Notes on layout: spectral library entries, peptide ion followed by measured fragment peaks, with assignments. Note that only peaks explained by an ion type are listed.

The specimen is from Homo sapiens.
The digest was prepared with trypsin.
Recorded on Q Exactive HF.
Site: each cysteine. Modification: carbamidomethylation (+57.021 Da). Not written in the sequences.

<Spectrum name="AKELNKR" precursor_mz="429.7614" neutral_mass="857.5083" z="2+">
<mz>112.087 175.119 183.113 200.139 329.181 385.729 394.243 400.230 417.257 530.344 641.370 642.354 659.383</mz>
<ab>0.032 0.300 0.052 0.153 0.047 0.047 0.183 0.038 0.065 0.337 0.131 0.056 1.000</ab>
<assignment>"Imm-R-NH3" "y1" "b2-NH3" "b2" "b3" "y6-NH3++" "y6++" "y3-NH3" "y3" "y4" "y5-H2O" "y5-NH3" "y5"</assignment>
</Spectrum>
Probability correct: 0.85